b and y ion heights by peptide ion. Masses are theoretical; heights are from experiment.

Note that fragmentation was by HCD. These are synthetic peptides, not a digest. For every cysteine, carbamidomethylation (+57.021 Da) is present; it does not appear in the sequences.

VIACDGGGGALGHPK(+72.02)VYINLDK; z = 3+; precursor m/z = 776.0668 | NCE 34
147.113 30 y1
213.160 100 b2
245.137 3 y4^2+
262.140 38 y2
284.197 17 b3
375.224 22 y3
489.267 35 y4
559.254 4 b5
581.329 12 y9^2+
602.351 14 y5
616.276 2 b6
649.859 6 y10^2+
678.370 7 y11^2+
734.912 8 y12^2+
765.414 23 y6
770.430 4 y13^2+
798.941 7 y14^2+
827.452 13 y15^2+
855.962 9 y16^2+
864.483 14 y7
884.473 32 y17^2+
941.987 31 y18^2+
1033.030 5 b20^2+
1064.599 5 y8
1161.651 95 y9
1298.710 11 y10
1355.732 21 y11
1468.816 7 y12
1653.896 2 y15
1710.917 2 y16

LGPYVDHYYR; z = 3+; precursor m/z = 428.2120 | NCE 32
171.113 79 b2
175.119 100 y1
251.126 1 y3^2+
268.166 1 b3
319.656 16 y4^2+
338.182 17 y2
377.169 11 y5^2+
426.704 31 y6^2+
473.227 1 b8^2+
501.246 29 y3
508.235 51 y7^2+
530.297 2 b5
556.762 30 y8^2+
585.272 69 y9^2+
638.305 41 y4
645.324 1 b6
753.331 54 y5
782.383 1 b7
852.400 34 y6
1015.463 28 y7

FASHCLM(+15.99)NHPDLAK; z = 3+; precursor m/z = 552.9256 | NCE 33
147.113 67 y1
218.150 24 y2
219.113 50 b2
272.160 10 y5^2+
331.234 38 y3
446.261 13 y4
527.771 8 y9^2+
543.314 100 y5
603.234 8 b5
680.373 8 y6
794.416 11 y7
941.451 9 y8
1054.535 8 y9

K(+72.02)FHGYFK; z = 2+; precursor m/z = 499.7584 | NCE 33
147.113 95 y1
294.181 53 y2
326.166 36 y5^2+
348.192 25 b2
353.171 3 b5^2+
399.700 8 y6^2+
457.245 26 y3
485.251 49 b3
514.266 93 y4
542.272 40 b4
651.325 100 y5
705.336 75 b5
798.393 56 y6
852.404 32 b6

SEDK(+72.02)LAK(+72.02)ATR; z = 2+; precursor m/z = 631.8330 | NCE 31
175.119 34 y1
217.082 36 b2
276.167 23 y2
332.109 13 b3
347.204 32 y3
366.224 2 y6^2+
466.282 4 y7^2+
523.796 2 y8^2+
532.225 17 b4
547.320 29 y4
618.357 100 y5
645.309 3 b5
716.346 1 b6
731.441 79 y6
931.557 21 y7
1046.584 34 y8

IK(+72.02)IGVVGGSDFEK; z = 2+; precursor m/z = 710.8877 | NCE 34
147.113 14 y1
276.155 4 y2
314.207 100 b2
423.224 12 y3
427.292 11 b3
484.313 6 b4
538.251 8 y4
583.381 3 b5
625.283 8 y5
682.304 11 y6
739.326 52 y7
838.394 49 y8
937.463 13 y9
994.484 88 y10
1107.568 89 y11
1307.684 4 y12

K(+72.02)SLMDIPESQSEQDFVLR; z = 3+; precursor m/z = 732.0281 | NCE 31
175.119 100 y1
201.123 21 b3^2+
288.155 43 b2
288.203 32 y2
325.187 12 y5^2+
387.271 7 y3
401.239 28 b3
429.225 22 b7^2+
532.280 15 b4
534.340 23 y4
561.283 12 y9^2+
601.292 5 b10^2+
604.799 7 y10^2+
647.307 22 b5
649.367 20 y5
717.847 15 y12^2+
760.391 39 b6
777.425 38 y6
906.468 34 y7
993.500 42 y8
997.480 5 y17^2+
1073.518 2 b9
1208.591 22 y10
1337.633 1 y11
1434.686 2 y12

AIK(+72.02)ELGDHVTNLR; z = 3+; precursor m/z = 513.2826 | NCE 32
175.119 26 y1
185.128 39 b2
288.203 12 y2
301.685 2 y5^2+
370.214 31 y6^2+
385.245 9 b3
402.246 9 y3
427.728 4 y7^2+
456.238 24 y8^2+
468.743 3 b8^2+
503.294 60 y4
512.780 75 y9^2+
568.801 26 b10^2+
577.302 40 y10^2+
602.362 40 y5
677.360 100 y11^2+
682.364 1 b12^2+
684.393 1 b6
733.902 5 y12^2+
739.421 15 y6
799.420 2 b7
854.448 10 y7
911.469 35 y8
936.479 1 b8
1024.553 10 y9
1153.596 2 y10
1250.638 1 b11

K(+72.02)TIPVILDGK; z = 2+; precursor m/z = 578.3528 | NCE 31
147.113 21 y1
204.134 17 y2
302.171 37 b2
319.161 18 y3
371.229 11 y7^2+
415.255 24 b3
427.771 2 y8^2+
432.245 24 y4
478.295 5 y9^2+
545.329 12 y5
644.398 5 y6
724.460 1 b6
741.451 100 y7
854.535 26 y8
952.571 1 b8
955.582 12 y9

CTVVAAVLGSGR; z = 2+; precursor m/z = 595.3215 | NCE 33
175.119 45 y1
232.140 2 y2
262.086 35 b2
319.172 4 y3
361.154 32 b3
376.194 22 y4
460.222 7 b4
489.278 24 y5
588.346 20 y6
602.297 4 b6
659.383 43 y7
730.421 100 y8
829.489 92 y9
928.557 46 y10
1029.605 6 y11

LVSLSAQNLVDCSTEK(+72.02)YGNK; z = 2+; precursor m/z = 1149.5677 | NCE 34
147.113 18 y1
213.160 58 b2
261.156 32 y2
300.192 73 b3
318.177 68 y3
481.241 100 y4
500.308 10 b5
681.357 82 y5
810.399 22 y6
911.447 32 y7
926.531 15 b9
998.479 31 y8

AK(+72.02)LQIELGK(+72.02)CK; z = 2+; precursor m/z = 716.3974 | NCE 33
147.113 5 y1
272.160 100 b2
385.245 29 b3
513.303 8 b4
564.281 13 y4
626.387 3 b5
755.430 2 b6